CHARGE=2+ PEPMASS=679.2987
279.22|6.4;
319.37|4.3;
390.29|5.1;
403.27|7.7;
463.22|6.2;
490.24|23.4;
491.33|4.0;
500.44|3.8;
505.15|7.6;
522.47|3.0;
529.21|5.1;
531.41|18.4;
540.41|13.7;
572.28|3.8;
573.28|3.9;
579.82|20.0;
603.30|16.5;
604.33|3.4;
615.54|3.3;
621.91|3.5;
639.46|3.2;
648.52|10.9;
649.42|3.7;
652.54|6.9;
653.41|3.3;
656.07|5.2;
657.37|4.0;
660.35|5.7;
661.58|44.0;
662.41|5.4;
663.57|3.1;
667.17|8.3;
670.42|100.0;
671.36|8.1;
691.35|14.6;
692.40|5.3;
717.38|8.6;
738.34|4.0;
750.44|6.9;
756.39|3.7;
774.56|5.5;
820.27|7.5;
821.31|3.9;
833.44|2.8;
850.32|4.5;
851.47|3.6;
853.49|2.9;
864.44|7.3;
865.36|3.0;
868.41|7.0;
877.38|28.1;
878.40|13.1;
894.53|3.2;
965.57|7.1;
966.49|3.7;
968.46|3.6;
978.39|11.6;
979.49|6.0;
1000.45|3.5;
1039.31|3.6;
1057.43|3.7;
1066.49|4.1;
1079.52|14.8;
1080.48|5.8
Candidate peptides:
1. YDTTGEWDAATK | 99%
Theoretical neutral mass: 1356.5834 Da
Stretches of unproven order: Y1-D2, A10-K12
Labelled peaks:
279.22|6.4 <b2>;
319.37|4.3 <?>;
390.29|5.1 <y4>;
403.27|7.7 <?>;
463.22|6.2 <b4-H2O>;
490.24|23.4 <?>;
491.33|4.0 <?>;
500.44|3.8 <?>;
505.15|7.6 <y5>;
522.47|3.0 <?>;
529.21|5.1 <?>;
531.41|18.4 <y10-H2O²⁺>;
540.41|13.7 <y10²⁺>;
572.28|3.8 <?>;
573.28|3.9 <?>;
579.82|20.0 <?>;
603.30|16.5 <?>;
604.33|3.4 <?>;
615.54|3.3 <?>;
621.91|3.5 <?>;
639.46|3.2 <?>;
648.52|10.9 <?>;
649.42|3.7 <?>;
652.54|6.9 <?>;
653.41|3.3 <?>;
656.07|5.2 <?>;
657.37|4.0 <?>;
660.35|5.7 <?>;
661.58|44.0 <?>;
662.41|5.4 <?>;
663.57|3.1 <?>;
667.17|8.3 <b6>;
670.42|100.0 <prec-H2O²⁺>;
671.36|8.1 <?>;
691.35|14.6 <y6>;
692.40|5.3 <y6 isotope>;
717.38|8.6 <?>;
738.34|4.0 <?>;
750.44|6.9 <?>;
756.39|3.7 <?>;
774.56|5.5 <?>;
820.27|7.5 <y7>;
821.31|3.9 <y7 isotope>;
833.44|2.8 <?>;
850.32|4.5 <?>;
851.47|3.6 <?>;
853.49|2.9 <b7>;
864.44|7.3 <?>;
865.36|3.0 <?>;
868.41|7.0 <?>;
877.38|28.1 <y8>;
878.40|13.1 <y8 isotope>;
894.53|3.2 <?>;
965.57|7.1 <?>;
966.49|3.7 <?>;
968.46|3.6 <b8>;
978.39|11.6 <y9>;
979.49|6.0 <y9 isotope>;
1000.45|3.5 <?>;
1039.31|3.6 <b9>;
1057.43|3.7 <?>;
1066.49|4.1 <?>;
1079.52|14.8 <y10>;
1080.48|5.8 <y10 isotope>

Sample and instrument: Organisms in this study: Bathymodiolus thermophilus and Bathymodiolus azoricus. Sample conditions: material: gill tissue. The digestion used trypsin. The fragment scans are low resolution (about ±0.5 m/z).